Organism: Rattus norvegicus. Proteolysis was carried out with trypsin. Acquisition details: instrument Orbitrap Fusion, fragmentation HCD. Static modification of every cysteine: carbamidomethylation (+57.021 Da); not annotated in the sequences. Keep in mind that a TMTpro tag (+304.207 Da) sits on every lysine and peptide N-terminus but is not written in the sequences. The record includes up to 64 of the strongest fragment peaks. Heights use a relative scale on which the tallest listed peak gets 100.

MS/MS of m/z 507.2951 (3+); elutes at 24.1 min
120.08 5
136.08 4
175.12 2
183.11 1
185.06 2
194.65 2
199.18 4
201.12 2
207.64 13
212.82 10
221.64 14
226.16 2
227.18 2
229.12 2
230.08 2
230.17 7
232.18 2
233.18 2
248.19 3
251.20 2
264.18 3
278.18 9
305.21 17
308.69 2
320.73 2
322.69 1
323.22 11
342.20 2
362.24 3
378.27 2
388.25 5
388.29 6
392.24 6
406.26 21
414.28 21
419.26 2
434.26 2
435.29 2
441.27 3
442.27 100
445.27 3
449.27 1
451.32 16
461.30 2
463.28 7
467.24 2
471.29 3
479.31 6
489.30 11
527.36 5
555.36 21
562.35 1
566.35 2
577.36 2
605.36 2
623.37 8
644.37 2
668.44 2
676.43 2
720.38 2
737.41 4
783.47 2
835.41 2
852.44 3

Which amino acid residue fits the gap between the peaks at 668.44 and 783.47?
Delta = 115.03; match: aspartate (D) (residue mass 115.03).

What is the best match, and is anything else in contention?
1) HLLDNDGK [0.95]

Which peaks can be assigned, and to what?
m/z 199.18: internal-LL-CO
m/z 201.12: internal-LD-CO
m/z 221.64: b1²⁺
m/z 226.16: y1²⁺
m/z 227.18: internal-LL
m/z 229.12: internal-LD
m/z 230.08: internal-DN
m/z 278.18: b2²⁺
m/z 305.21: tag ion
m/z 342.20: internal-LLD
m/z 392.24: b4²⁺
m/z 414.28: a1
m/z 442.27: b1
m/z 451.32: y1
m/z 527.36: a2
m/z 555.36: b2
m/z 605.36: y3-H2O
m/z 623.37: y3
m/z 668.44: b3
m/z 720.38: y4-NH3
m/z 737.41: y4
m/z 783.47: b4
m/z 835.41: y5-NH3
m/z 852.44: y5

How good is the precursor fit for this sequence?
-1.1 ppm, based on a calculated m/z of 507.2957.